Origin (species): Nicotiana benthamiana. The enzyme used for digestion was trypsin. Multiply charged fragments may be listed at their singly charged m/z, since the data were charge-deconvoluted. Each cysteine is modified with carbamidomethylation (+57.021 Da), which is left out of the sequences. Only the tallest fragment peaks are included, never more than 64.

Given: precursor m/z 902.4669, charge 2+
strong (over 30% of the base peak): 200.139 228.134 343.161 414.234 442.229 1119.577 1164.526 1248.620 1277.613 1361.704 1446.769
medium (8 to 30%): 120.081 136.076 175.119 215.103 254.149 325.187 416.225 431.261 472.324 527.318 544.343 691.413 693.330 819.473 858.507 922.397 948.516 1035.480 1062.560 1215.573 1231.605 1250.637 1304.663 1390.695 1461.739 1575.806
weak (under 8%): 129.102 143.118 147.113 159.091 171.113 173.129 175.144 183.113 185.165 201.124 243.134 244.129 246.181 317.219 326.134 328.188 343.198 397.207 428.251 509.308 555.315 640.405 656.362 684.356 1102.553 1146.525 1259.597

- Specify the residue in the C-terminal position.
  R (arginine).

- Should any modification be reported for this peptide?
  Modifications to report: none.

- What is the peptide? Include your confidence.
  1. AVTAALIEINDYNPSGR | 0.99

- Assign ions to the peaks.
  343.161: IND internal
1164.526: y10
1277.613: y11
414.234: b5
527.318: b6
1390.695: y12
922.397: y8
1035.480: y9
416.225: y4
1461.739: y13
175.119: y1
136.076: Imm-Y
693.330: y6
254.149: b3-H2O
325.187: b4-H2O
509.308: b6-H2O
1259.597: y11-H2O
244.129: TAA internal
640.405: b7
1146.525: y10-H2O
143.118: a2
343.198: b4
171.113: b2

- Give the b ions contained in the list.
  b2, b4, b5, b6 and b7.

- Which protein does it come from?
  Golgin candidate 4 (LOC104245224, A0A1U7YJV3, Nicotiana sylvestris), residues 591 to 607.